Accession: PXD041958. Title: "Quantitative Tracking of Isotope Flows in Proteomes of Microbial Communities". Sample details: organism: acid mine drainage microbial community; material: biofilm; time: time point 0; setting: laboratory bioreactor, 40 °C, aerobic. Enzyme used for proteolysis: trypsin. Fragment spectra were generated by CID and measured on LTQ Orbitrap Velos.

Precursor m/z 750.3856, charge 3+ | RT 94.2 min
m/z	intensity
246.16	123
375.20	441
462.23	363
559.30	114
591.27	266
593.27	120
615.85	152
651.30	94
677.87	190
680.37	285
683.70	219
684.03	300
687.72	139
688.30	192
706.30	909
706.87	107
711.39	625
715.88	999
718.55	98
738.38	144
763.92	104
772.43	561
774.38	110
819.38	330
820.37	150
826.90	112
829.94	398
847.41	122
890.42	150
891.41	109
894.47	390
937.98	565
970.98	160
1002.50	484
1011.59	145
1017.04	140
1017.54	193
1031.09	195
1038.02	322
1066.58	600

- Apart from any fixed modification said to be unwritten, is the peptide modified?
  Nope.

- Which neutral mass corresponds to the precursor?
  Evaluating 3 × (m/z − 1.00728) gives 2248.135 Da.

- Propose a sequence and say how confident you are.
  IDRNTYQILLEALDESEAR (near certain, 99%)

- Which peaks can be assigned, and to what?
  715.88 is b12²⁺, 706.30 is y6, 937.98 is b16²⁺, 772.43 is b13²⁺, 1002.50 is b17²⁺, 375.20 is y3, 829.94 is b14²⁺, 894.47 is b15²⁺, 462.23 is y4, 819.38 is y7, 1038.02 is b18²⁺, 680.37 is b11²⁺, 591.27 is y5, 688.30 is y6-H2O, 615.85 is b10²⁺, 890.42 is y8, 246.16 is y2, 559.30 is b9²⁺, 706.87 is b12-H2O²⁺

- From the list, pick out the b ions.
  b9, b10, b11, b12, b13, b14, b15, b16, b17 and b18.